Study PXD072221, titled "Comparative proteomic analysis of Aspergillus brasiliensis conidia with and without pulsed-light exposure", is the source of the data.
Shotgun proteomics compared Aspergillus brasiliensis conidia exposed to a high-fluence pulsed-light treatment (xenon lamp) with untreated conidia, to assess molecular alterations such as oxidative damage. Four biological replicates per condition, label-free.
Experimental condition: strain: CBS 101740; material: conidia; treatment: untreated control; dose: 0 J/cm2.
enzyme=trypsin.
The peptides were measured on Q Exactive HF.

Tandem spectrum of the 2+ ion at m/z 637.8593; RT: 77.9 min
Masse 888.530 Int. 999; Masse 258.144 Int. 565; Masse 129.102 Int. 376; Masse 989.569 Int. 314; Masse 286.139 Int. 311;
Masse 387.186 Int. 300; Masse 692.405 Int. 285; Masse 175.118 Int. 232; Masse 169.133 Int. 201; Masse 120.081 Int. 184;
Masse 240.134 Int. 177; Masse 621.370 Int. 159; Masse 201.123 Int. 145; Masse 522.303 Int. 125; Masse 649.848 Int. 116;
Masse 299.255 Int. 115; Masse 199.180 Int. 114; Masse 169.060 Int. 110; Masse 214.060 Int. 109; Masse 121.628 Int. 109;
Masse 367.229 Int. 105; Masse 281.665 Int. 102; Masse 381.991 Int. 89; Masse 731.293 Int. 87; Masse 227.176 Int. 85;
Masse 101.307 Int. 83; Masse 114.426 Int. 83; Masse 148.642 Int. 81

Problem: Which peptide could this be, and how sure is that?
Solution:
* (+42.01)-SGVTPVAVYALR 0.99

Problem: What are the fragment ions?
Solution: 169.060: b2-H2O | 175.118: y1 | 201.123: internal VT | 258.144: a3 | 286.139: b3 | 387.186: b4 | 522.303: y4 | 621.370: y5 | 692.405: y6 | 888.530: y8 | 989.569: y9

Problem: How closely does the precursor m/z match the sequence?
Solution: With a calculated m/z of 637.8588, the error comes to +0.8 ppm.

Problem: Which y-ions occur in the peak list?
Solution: y1, y4, y5, y6, y8 and y9.

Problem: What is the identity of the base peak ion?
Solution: mz=888.530; ion=y8; description=the last 8 residues (PVAVYALR), charge 1+